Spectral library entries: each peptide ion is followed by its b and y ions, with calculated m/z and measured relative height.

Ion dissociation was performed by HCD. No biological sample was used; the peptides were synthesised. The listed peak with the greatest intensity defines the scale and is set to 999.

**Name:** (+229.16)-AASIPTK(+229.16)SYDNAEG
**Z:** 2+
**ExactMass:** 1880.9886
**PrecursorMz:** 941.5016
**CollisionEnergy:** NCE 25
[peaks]
301.207: 110 "b1",
372.244: 80 "b2",
459.276: 130 "b3",
564.363: 90 "b7 2+",
572.361: 519 "b4",
607.879: 70 "b8 2+",
689.411: 100 "b9 2+",
746.924: 999 "b10 2+",
803.946: 190 "b11 2+",
839.464: 330 "b12 2+",
903.986: 659 "b13 2+",
1310.643: 450 "y10",
1510.759: 50 "y12",
1581.796: 60 "y13"
//

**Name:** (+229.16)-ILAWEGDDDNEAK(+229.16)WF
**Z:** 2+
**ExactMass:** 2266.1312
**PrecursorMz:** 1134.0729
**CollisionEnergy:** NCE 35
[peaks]
343.254: 919 "b1",
456.338: 809 "b2",
527.375: 999 "b3",
709.423: 240 "y3",
713.455: 260 "b4",
780.461: 220 "y4",
842.497: 270 "b5",
909.503: 80 "y5",
958.494: 320 "b13 2+",
1014.546: 100 "b7",
1023.546: 180 "y6",
1051.533: 60 "b14 2+",
1129.573: 100 "b8",
1138.573: 110 "y7",
1244.600: 90 "b9",
1253.600: 60 "y8",
1358.643: 50 "b10",
1425.648: 110 "y10",
1487.685: 70 "b11",
1554.691: 50 "y11",
1558.722: 50 "b12"
//

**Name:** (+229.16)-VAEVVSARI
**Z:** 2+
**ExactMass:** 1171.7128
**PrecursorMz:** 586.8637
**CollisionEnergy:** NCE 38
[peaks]
132.102: 60 "y1",
288.203: 60 "y2",
329.239: 769 "b1",
359.240: 80 "y3",
400.276: 260 "b2",
446.272: 110 "y4",
521.316: 659 "b8 2+",
529.318: 829 "b3",
545.341: 150 "y5",
628.387: 999 "b4",
644.409: 340 "y6",
727.455: 539 "b5",
773.452: 140 "y7",
814.487: 270 "b6",
844.489: 659 "y8",
885.524: 110 "b7"
//

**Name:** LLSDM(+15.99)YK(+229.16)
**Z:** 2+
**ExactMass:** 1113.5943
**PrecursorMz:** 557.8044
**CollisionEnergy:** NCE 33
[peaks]
227.175: 430 "b2",
314.207: 90 "b3",
376.276: 829 "y1",
401.204: 130 "y4 2+",
429.234: 60 "b4",
444.720: 220 "y5 2+",
501.262: 140 "y6 2+",
539.339: 999 "y2",
576.270: 20 "b5",
686.374: 250 "y3",
801.401: 210 "y4",
888.433: 709 "y5",
1001.518: 20 "y6"
//

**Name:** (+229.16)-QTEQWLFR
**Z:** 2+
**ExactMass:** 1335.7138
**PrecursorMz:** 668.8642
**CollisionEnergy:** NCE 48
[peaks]
175.119: 999 "y1",
322.187: 220 "y2",
358.229: 639 "b1",
435.271: 90 "y3",
459.276: 320 "b2",
588.319: 649 "b3",
621.351: 60 "y4",
716.378: 509 "b4",
749.409: 70 "y5",
878.452: 20 "y6",
902.457: 40 "b5",
979.500: 20 "y7"
//

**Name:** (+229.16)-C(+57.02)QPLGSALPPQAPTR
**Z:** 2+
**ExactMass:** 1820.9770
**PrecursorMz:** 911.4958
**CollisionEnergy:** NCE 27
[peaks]
175.119: 100 "y1",
373.219: 140 "y3",
390.201: 420 "b1",
444.257: 120 "y4",
518.259: 999 "b2",
669.368: 100 "y6",
728.396: 170 "b4",
766.421: 979 "y7",
785.418: 80 "b5",
872.450: 110 "b6",
943.487: 270 "b7",
950.542: 110 "y9",
1037.574: 70 "y10",
1056.571: 829 "b8",
1094.595: 130 "y11",
1304.732: 470 "y13",
1378.735: 50 "b11",
1432.791: 70 "y14",
1449.772: 40 "b12"
//

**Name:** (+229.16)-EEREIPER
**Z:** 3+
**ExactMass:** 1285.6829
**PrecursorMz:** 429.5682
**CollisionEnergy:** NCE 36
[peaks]
175.119: 999 "y1",
201.111: 150 "y3 2+",
322.682: 320 "b3 2+",
359.213: 330 "b1",
387.203: 709 "b4 2+",
400.225: 360 "y6 2+",
401.214: 989 "y3",
443.745: 340 "b5 2+",
464.746: 370 "y7 2+",
488.255: 300 "b2",
514.298: 360 "y4",
556.793: 420 "b7 2+",
643.341: 250 "y5"
//

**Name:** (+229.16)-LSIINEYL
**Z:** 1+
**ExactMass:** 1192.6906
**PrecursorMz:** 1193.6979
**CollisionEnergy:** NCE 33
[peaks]
295.165: 20 "y2",
343.254: 360 "b1",
430.286: 839 "b2",
543.370: 999 "b3",
656.454: 699 "b4",
770.497: 480 "b5",
899.540: 709 "b6",
1062.603: 250 "b7"
//

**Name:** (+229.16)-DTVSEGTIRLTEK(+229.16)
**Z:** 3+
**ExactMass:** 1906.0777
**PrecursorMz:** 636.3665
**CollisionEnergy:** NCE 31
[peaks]
253.163: 70 "y2 2+",
345.197: 230 "b1",
376.276: 340 "y1",
438.279: 30 "y5 2+",
446.245: 100 "b2",
494.821: 40 "y6 2+",
505.318: 170 "y2",
545.313: 180 "b3",
573.856: 999 "y8 2+",
594.825: 270 "b9 2+",
606.366: 380 "y3",
632.345: 130 "b4",
638.377: 40 "y9 2+",
651.367: 60 "b10 2+",
681.893: 150 "y10 2+",
719.450: 390 "y4",
731.427: 170 "y11 2+",
761.388: 450 "b5",
766.412: 240 "b12 2+",
781.951: 410 "y12 2+",
818.409: 100 "b6",
919.457: 240 "b7",
1032.541: 40 "b8"
//

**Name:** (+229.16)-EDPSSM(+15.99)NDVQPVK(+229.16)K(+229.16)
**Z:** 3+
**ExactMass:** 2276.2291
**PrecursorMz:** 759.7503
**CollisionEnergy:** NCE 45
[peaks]
359.213: 210 "b1",
367.270: 20 "y2 2+",
376.276: 180 "y1",
465.331: 160 "y4 2+",
474.240: 999 "b2",
529.360: 20 "y5 2+",
571.292: 60 "b3",
578.895: 30 "y6 2+",
658.325: 140 "b4",
733.534: 120 "y2",
745.357: 130 "b5",
832.602: 40 "y3",
892.392: 20 "b6",
929.655: 270 "y4",
1057.713: 20 "y5",
1121.462: 20 "b8"
//

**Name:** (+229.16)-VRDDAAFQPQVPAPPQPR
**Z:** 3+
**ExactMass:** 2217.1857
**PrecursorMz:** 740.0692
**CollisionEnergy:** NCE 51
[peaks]
175.119: 230 "y1",
243.174: 50 "b2 2+",
249.145: 50 "y4 2+",
272.172: 370 "y2",
297.672: 50 "y5 2+",
300.687: 190 "b3 2+",
329.239: 210 "b1",
358.200: 999 "b4 2+",
393.719: 200 "b5 2+",
400.230: 50 "y3",
429.238: 230 "b6 2+",
485.340: 100 "b2",
497.283: 320 "y4",
502.772: 80 "b7 2+",
566.801: 90 "b8 2+",
594.336: 370 "y5",
600.367: 100 "b3",
665.373: 90 "y6",
715.394: 440 "b4",
762.426: 380 "y7",
786.431: 140 "b5",
857.468: 170 "b6",
861.494: 40 "y8",
1004.536: 100 "b7",
1086.605: 30 "y10"
//